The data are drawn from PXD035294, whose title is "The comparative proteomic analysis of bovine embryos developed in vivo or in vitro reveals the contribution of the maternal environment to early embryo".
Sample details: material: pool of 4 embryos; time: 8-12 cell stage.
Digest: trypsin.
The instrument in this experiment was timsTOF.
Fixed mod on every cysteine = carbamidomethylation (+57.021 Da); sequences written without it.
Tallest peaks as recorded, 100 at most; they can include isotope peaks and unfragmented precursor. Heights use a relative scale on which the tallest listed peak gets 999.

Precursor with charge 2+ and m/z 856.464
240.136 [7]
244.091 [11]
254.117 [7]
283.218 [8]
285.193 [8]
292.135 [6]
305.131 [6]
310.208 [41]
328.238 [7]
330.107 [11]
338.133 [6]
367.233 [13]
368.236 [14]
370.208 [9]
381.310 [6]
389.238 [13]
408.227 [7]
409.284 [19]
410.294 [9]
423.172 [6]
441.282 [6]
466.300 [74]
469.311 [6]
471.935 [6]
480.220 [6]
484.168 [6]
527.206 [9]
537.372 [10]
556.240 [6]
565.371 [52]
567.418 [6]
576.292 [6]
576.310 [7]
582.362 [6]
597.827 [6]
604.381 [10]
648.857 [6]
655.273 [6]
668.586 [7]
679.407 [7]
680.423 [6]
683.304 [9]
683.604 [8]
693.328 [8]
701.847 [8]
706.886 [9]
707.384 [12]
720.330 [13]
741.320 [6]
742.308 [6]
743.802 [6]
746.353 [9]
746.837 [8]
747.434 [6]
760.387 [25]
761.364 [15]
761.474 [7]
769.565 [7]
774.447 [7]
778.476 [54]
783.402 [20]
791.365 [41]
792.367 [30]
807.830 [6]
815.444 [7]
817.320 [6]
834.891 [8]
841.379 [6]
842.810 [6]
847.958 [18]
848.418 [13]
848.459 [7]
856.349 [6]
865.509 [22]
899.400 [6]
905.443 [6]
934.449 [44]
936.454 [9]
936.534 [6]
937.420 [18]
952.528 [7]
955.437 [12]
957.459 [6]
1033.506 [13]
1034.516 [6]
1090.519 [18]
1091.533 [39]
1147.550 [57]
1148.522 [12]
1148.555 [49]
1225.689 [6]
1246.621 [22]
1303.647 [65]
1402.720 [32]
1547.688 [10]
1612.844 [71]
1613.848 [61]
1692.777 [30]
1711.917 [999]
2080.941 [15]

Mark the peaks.
310.208	b3
367.233	int PIVG
389.238	y3
409.284	b4
466.300	b5
537.372	a6
565.371	b6
604.381	b7-H2O
679.407	b8
701.847	y15^2
760.387	y7
778.476	b9
847.958	precursor-NH3^2
848.459	precursor-NH3^2 M+1
865.509	b10
934.449	y9
952.528	b11
1033.506	y10
1034.516	y10 M+1
1090.519	y11
1147.550	y12
1148.555	y12 M+1
1246.621	y13
1303.647	y14
1402.720	y15
1612.844	y17
1613.848	y17 M+1
1711.917	precursor

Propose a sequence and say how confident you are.
VPIVGVGGVSSGQDALEK (99%)

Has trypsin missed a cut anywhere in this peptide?
Zero missed sites.

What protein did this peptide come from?
Dihydroorotate dehydrogenase (quinone), mitochondrial (DHODH, Q5E9W3), residues 327 to 344.